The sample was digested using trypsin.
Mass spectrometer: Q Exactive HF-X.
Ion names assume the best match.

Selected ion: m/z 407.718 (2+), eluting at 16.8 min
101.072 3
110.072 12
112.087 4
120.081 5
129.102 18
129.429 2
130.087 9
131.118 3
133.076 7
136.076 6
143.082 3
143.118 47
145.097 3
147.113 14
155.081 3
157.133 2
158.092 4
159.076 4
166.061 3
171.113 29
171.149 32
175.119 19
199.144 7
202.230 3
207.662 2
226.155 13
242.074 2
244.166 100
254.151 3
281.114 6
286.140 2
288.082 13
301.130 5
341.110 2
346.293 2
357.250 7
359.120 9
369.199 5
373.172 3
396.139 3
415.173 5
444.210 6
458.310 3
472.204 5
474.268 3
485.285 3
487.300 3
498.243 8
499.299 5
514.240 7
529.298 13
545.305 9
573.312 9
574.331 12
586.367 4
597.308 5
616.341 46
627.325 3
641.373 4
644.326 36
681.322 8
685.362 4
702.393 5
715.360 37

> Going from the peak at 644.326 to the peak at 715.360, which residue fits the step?
For a gap of 71.034, the match is alanine (A), with residue mass 71.037.

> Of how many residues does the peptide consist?
8 residues.

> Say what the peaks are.
147.113 -> y1+ +K | 244.166 -> y2+ +P | 357.250 -> y3+ +I | 529.298 -> y5+ +GD | 644.326 -> y6+ +D | 715.360 -> y7+ +A | 171.113 -> b2+ +VA | 286.140 -> b3+ +D | 129.102 -> y1-H2O+ | 130.087 -> y1-NH3+ | 226.155 -> y2-H2O+ | 143.118 -> a2+ | 288.082 -> internal DGD | 359.120 -> internal ADGD

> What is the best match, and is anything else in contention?
VADGDIPK, very strong